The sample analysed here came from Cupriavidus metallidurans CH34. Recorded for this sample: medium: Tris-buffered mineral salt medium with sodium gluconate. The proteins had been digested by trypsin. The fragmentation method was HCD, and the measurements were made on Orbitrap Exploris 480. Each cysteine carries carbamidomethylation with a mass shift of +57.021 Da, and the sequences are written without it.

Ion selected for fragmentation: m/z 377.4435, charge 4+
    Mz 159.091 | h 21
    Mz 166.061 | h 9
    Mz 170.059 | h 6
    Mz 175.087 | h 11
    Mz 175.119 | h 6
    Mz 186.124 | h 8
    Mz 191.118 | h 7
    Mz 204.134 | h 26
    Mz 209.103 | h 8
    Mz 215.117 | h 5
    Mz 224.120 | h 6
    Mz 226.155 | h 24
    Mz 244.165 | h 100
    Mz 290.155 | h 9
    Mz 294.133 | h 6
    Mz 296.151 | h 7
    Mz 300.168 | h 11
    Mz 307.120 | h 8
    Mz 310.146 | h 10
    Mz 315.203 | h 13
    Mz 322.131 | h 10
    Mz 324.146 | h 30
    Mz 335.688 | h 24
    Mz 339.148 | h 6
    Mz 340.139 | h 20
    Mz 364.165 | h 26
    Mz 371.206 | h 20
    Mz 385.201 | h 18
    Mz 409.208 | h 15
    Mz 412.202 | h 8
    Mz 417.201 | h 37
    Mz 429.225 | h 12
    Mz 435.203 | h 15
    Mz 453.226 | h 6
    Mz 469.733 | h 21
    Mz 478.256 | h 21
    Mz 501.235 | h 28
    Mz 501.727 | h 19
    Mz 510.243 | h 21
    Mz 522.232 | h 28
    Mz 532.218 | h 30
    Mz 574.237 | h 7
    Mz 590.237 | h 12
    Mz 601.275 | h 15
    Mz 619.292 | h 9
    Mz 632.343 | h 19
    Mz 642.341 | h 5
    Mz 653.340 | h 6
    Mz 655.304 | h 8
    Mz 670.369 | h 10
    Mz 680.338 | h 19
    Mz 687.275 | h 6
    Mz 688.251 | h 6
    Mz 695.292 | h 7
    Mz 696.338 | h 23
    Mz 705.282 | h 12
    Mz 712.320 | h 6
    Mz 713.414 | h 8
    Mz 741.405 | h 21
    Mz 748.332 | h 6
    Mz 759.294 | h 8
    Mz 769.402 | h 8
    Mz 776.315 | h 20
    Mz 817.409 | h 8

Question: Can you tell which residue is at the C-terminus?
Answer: Lysine [K].

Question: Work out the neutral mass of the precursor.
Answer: In daltons, 1505.745, from (m/z − 1.00728) × 4.

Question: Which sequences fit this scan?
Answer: KYHVAAAFPSACGK 0.99

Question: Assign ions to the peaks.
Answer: {"204.134": "y(2) +GK", "364.165": "y(3) +C", "435.203": "y(4) +A", "522.232": "y(5) +S", "619.292": "y(6) +P", "310.146": "y(6)(2+)", "429.225": "b(3) +KYH", "215.117": "b(3)(2+)", "300.168": "b(5)(2+) +VA", "670.369": "b(6) +A", "335.688": "b(6)(2+)", "741.405": "b(7) +A", "371.206": "b(7)(2+)", "186.124": "y(2)-H2O", "601.275": "y(6)-H2O", "412.202": "b(3)-NH3", "653.340": "b(6)-NH3", "713.414": "a(7)"}

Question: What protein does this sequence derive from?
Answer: Phosphoenolpyruvate carboxykinase [GTP] (pckG, Q1LHC7), residues 266 to 279.

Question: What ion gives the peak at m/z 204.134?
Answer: The peak at m/z 204.134 belongs to y(2), i.e. the last 2 residues (GK), charge 1+.